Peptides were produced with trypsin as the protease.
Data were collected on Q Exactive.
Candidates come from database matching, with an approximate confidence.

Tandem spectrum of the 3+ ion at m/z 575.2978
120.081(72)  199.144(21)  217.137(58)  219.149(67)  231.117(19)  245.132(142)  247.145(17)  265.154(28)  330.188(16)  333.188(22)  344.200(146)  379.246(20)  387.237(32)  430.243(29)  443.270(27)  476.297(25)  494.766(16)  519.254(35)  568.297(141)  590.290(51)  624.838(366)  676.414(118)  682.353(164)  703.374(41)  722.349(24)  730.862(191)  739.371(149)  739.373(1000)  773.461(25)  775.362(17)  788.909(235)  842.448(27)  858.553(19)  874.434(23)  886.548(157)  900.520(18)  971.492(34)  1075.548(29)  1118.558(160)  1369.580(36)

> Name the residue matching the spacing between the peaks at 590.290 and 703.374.
gap=113.084; residue=leucine or isoleucine (L/I); residue mass=113.084

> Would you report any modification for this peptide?
No modification to report.

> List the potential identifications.
FVNDIFERIAGEASR - 99%

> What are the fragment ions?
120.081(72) [imm. F]  199.144(21) [?]  217.137(58) [?]  219.149(67) [a2]  231.117(19) [?]  245.132(142) [?]  247.145(17) [b2]  265.154(28) [?]  330.188(16) [?]  333.188(22) [y3]  344.200(146) [?]  379.246(20) [?]  387.237(32) [?]  430.243(29) [y8++]  443.270(27) [?]  476.297(25) [?]  494.766(16) [y9++]  519.254(35) [y5]  568.297(141) [y10++]  590.290(51) [y6]  624.838(366) [y11++]  676.414(118) [?]  682.353(164) [y12++]  703.374(41) [y7]  722.349(24) [?]  730.862(191) [y13-NH3++]  739.371(149) [?]  739.373(1000) [y13++]  773.461(25) [?]  775.362(17) [?]  788.909(235) [y14++]  842.448(27) [y8-NH3]  858.553(19) [?]  874.434(23) [?]  886.548(157) [?]  900.520(18) [?]  971.492(34) [y9-NH3]  1075.548(29) [?]  1118.558(160) [y10-NH3]  1369.580(36) [?]

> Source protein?
Histone H2B type 1-C/E/G (H2bc4, Q6ZWY9), residues 66 to 80; number of other genes with the same peptide: 3.

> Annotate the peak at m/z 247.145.
Ion: b2. m/z: 247.145. Corresponds to the first 2 residues (FV), charge 1+.

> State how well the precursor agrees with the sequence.
m/z calculated: 575.2969. Resulting error: +1.5 ppm.

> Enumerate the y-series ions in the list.
y3, y5, y6, y7, y8, y9, y10, y11, y12, y13 and y14.